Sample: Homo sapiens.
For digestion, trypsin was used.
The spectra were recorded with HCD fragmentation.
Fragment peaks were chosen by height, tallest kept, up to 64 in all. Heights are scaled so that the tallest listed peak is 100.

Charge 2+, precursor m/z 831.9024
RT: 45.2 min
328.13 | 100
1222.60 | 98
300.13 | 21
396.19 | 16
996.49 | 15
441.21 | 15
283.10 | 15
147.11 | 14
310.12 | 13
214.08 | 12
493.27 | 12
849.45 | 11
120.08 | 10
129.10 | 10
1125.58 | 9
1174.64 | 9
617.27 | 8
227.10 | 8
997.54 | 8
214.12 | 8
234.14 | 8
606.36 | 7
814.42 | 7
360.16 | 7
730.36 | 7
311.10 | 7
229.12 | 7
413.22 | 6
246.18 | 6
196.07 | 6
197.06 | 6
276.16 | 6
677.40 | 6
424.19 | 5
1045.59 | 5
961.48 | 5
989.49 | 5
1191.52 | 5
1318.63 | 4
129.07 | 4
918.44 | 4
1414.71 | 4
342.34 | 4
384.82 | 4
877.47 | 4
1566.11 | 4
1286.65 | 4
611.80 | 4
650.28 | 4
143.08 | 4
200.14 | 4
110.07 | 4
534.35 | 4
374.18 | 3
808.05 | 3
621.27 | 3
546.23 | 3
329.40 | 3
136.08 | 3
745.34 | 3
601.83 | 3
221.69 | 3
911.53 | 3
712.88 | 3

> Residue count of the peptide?
Peptide length = 16 residues.

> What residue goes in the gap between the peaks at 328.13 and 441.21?
The gap amounts to 113.08; the matching residue is leucine or isoleucine (L/I) at residue mass 113.08.

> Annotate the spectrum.
120.08 -> Imm-F, 129.07 -> a1, 129.10 -> y1-H2O, 147.11 -> y1, 196.07 -> b2-H2O, 197.06 -> b2-NH3, 214.08 -> b2, 227.10 -> PE internal, 234.14 -> y2, 300.13 -> a3, 310.12 -> b3-H2O, 311.10 -> b3-NH3, 328.13 -> b3, 413.22 -> a4, 424.19 -> b4-NH3, 441.21 -> b4, 493.27 -> y5, 611.80 -> y12 2+, 650.28 -> b6-NH3, 996.49 -> y10, 1222.60 -> y12, 1318.63 -> y13-NH3

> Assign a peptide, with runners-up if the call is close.
[Acetyl]-NGNLPEFGDAISTASK
How sure: 99%